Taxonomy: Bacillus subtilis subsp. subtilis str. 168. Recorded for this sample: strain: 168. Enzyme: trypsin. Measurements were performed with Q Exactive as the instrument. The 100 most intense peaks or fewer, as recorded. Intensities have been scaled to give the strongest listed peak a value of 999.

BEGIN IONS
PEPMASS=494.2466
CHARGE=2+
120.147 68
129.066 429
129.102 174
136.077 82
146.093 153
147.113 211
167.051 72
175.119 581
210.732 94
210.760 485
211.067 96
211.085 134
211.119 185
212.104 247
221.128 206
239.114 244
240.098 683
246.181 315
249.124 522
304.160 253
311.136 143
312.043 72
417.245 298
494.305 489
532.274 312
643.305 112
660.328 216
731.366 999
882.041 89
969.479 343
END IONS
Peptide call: QQAQDLER
How sure: very strong
Precursor error: +0.5 ppm; Matched intensity: 46%; Cleavages seen: 6 of 7; Protein match: Rqc2 homolog RqcH (rqcH, O34693); Residues: 289-296; Measured neutral mass: 986.479 Da
Fragment annotation: 175.119 y1 | 304.160 y2 | 417.245 y3 | 532.274 y4 | 660.328 y5 | 731.366 y6 | 643.305 y5-NH3 | 239.114 b2-H2O | 240.098 b2-NH3 | 311.136 b3-NH3